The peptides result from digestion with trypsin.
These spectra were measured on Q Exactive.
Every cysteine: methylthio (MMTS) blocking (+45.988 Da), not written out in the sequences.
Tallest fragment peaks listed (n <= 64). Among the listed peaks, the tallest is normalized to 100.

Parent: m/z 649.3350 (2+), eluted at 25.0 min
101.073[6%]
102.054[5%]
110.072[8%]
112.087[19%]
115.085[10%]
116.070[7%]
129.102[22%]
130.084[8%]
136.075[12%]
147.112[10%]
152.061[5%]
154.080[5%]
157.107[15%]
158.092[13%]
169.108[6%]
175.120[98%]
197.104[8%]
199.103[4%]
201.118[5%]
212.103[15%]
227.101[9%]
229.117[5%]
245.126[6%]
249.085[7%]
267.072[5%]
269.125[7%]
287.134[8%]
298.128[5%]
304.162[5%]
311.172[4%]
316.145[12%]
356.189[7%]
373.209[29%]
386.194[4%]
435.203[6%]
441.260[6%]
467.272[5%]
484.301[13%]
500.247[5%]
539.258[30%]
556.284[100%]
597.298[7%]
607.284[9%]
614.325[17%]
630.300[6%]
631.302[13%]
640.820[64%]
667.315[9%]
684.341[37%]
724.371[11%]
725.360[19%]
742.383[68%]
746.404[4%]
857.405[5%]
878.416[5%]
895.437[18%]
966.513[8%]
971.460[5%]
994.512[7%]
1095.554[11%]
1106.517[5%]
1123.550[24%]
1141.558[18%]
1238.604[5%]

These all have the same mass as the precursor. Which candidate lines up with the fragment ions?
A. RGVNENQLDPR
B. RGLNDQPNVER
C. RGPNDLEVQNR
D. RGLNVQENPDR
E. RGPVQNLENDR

Answer: B, RGLNDQPNVER. Matched b and y ions stand at 5 for A, 13 for B, 3 for C, 6 for D and 3 for E.

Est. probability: 99%
Annotated peaks:
102.054 E immonium
112.087 R-NH3 immonium
157.107 y1-H2O
158.092 y1-NH3
175.120 y1
197.104 b2-NH3
212.103 internal PN
229.117 internal VE
287.134 y2-NH3
304.162 y2
311.172 internal PNV
441.260 b4
500.247 y4-NH3
539.258 b5-NH3
556.284 b5
597.298 y5-NH3
614.325 y5
640.820 precursor-NH3^2+
667.315 b6-NH3
684.341 b6
724.371 y6-H2O
725.360 y6-NH3
742.383 y6
857.405 y7
878.416 b8-NH3
895.437 b8
966.513 a9
971.460 y8
994.512 b9
1095.554 a10
1106.517 b10-NH3
1123.550 b10
1141.558 y10